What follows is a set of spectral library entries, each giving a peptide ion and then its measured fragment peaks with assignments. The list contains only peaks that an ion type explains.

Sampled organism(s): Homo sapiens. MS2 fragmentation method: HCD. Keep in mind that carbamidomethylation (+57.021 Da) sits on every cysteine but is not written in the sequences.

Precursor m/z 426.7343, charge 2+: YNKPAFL
120.08;28 (imm. F)
132.10;49 (y1+)
136.08;100 (imm. Y)
169.10;7 (int PA)
226.16;1 (int KP)
250.12;5 (a2+)
261.09;8 (b2-NH3+)
278.11;21 (b2+)
279.17;24 (y2+)
297.19;2 (int KPA)
316.17;9 (int PAF)
352.68;2 (b6-NH3++)
361.19;6 (b6++)
389.18;2 (b3-NH3+)
406.21;1 (b3+)
411.24;2 (int NKPA)
418.22;7 (precursor-NH3++)
444.26;14 (int KPAF)
447.26;28 (y4+)
557.27;12 (b5-NH3+)
574.30;15 (b5+)
575.36;51 (y5+)
672.37;2 (y6-NH3+)
689.40;56 (y6+)
704.34;22 (b6-NH3+)
721.37;43 (b6+)
Confidence: fairly confident